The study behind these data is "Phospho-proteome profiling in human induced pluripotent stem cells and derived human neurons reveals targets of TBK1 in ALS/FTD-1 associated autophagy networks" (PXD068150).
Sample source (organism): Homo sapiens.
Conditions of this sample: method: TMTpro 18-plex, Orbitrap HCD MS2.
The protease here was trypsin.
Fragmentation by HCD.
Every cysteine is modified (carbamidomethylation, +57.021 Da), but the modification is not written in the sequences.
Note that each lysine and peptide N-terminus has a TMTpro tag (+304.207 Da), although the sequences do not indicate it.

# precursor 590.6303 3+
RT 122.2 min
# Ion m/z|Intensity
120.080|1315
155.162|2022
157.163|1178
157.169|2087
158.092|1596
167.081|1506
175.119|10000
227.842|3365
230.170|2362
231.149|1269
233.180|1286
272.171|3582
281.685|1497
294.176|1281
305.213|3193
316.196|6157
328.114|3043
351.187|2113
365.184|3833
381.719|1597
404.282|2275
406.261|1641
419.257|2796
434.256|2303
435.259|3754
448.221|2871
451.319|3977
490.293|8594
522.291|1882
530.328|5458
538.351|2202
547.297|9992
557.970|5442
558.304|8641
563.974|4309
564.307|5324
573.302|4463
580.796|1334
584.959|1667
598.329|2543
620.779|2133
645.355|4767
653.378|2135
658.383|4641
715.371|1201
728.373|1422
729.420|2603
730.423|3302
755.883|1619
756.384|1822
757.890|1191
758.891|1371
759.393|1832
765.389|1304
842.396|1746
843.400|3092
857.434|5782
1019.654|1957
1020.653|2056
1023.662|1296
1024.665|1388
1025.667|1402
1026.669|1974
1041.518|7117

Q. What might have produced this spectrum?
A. TRS(+79.97)PSPDDILER (prob. 99%)

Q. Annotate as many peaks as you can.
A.
175.12: y(1)
530.33: y(4)
645.36: y(5)
857.43: y(7)
1041.52: y(9)
406.26: b(1)
281.69: b(2)^2
365.18: b(3)^2
620.78: b(8)^2
158.09: y(1)-NH3
316.20: b(3)-H3PO4^2
448.22: b(5)-H2O^2
557.97: precursor-H3PO4^3
584.96: precursor-NH3^3
328.11: PDD internal
305.21: cleaved tag
558.30: precursor-H3PO4^3 13C

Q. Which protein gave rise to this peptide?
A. Serine/threonine-protein kinase PRP4 homolog (PRP4K, Q13523), residues 576 to 587.

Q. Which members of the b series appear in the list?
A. b1, b2, b3 and b8.

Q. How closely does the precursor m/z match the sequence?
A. m/z (calc) = 590.6300; error = +0.5 ppm.

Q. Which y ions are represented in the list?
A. y1, y4, y5, y7 and y9.